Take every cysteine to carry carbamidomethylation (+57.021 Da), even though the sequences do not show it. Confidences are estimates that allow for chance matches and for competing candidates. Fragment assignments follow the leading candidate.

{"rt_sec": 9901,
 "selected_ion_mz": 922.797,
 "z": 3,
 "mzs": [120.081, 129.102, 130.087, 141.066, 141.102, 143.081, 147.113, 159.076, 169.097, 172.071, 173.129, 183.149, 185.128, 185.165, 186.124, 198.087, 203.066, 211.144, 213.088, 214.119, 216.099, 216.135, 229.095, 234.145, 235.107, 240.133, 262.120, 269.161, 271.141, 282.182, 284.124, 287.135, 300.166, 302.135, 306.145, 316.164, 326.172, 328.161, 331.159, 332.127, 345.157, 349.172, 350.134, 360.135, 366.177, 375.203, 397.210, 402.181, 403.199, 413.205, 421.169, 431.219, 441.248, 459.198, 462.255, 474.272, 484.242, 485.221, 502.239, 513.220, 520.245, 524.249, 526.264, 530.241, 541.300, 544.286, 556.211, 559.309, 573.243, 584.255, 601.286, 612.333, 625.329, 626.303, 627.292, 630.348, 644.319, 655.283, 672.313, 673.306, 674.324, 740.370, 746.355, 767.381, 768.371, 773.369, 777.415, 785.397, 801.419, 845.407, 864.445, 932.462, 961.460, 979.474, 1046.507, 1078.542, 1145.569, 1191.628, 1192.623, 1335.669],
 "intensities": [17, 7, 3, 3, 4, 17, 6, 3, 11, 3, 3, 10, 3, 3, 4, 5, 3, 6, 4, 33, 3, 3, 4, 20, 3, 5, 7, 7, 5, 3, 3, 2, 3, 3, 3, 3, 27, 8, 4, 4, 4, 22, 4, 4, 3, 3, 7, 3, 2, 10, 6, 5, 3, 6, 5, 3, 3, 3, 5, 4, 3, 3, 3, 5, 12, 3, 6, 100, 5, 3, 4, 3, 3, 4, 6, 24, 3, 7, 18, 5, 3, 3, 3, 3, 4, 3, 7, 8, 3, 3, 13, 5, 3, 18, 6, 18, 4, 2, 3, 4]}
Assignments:
y1	147.11
y2	234.15
y3	349.17
y4	462.26
y5	559.31
y6	630.35
y7	777.42
y8	864.45
y9	979.47
y10	1078.54
y11	1191.63
y13	1335.67
b2	143.08
b3	214.12
b4	345.16
b5	402.18
b6	459.20
b7	573.24
b8	672.31
b9	785.40
b10	932.46
b11	1046.51
b12	1145.57
y1-H2O	129.10
y1-NH3	130.09
y2-H2O	216.14
y3-H2O	331.16
y5-H2O	541.30
y6-H2O	612.33
y9-H2O	961.46
b8-NH3	655.28
b9-H2O	767.38
b9-NH3	768.37
a3	186.12
a8	644.32
int. GT-H2O	141.07
int. AP-CO	141.10
int. GT	159.08
int. AP	169.10
int. GN	172.07
int. PL-CO	183.15
int. GTG-H2O	198.09
int. DS	203.07
int. PL	211.14
int. GTG	216.10
int. GGN	229.10
int. SF	235.11
int. FN	262.12
int. GNV	271.14
int. APL	282.18
int. VDS-H2O	284.12
int. GTGA	287.14
int. VDS	302.14
int. SFA	306.15
int. FAP	316.16
int. PLD	326.17
int. GGNV	328.16
int. DSF	350.13
int. MGGN	360.14
int. IFN	375.20
int. APLD	397.21
int. SFAP	403.20
int. PLDS	413.21
int. DSFA	421.17
int. NVIF	474.27
imm(F)	120.08
y11 isotope	1192.62
First choice: AAAMGGNVIFNVGTGAGSIVDSFAPLDSK
Confidence: secure, 99%
Could also be: none in contention
Share of listed intensity explained: 83% | Bond coverage: 23 of 28 | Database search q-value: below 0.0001 | Protein: Lipoprotein (PMI2541, B4EXE0) | Organism: Proteus mirabilis | Residues the ladder does not order: G13-A16, G17-S18

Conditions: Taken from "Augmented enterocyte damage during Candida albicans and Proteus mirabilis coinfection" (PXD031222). Species in the dataset: Candida albicans and Proteus mirabilis HI4320. Conditions of this sample: strain: HI4320; medium: KBM cell culture medium; treatment: none (unconditioned medium); time: 5 h. The enzyme used for digestion was trypsin. Measurements were performed with Q Exactive HF as the instrument.